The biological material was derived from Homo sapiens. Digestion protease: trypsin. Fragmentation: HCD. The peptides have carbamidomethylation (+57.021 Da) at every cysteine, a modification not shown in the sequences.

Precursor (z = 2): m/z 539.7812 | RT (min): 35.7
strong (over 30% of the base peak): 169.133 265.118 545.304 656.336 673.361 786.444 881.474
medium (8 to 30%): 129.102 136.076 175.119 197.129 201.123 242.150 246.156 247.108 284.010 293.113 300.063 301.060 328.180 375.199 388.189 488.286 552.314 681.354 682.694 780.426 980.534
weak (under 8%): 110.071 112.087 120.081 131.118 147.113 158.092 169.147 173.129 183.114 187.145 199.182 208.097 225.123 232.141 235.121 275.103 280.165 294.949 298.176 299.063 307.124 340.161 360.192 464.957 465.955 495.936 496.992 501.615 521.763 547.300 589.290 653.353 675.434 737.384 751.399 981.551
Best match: EYLQGLEAR, 99%
Elemental formula: C47H75N13O16; Bonds covered: 7 of 8; Protein match: Cyclic AMP-dependent transcription factor ATF-6 beta (ATF6B, Q99941); Protein's organism: Homo sapiens; Observed mass: 1077.548 Da
Assignments:
175.119,y1
246.156,y2
375.199,y3
488.286,y4
545.304,y5
673.361,y6
786.444,y7
293.113,b2
158.092,y1-NH3
656.336,y6-NH3
328.180,y6-H2O++
275.103,b2-H2O
388.189,b3-H2O
265.118,a2
242.150,LQ internal
112.087,R-NH3 immonium
136.076,Y immonium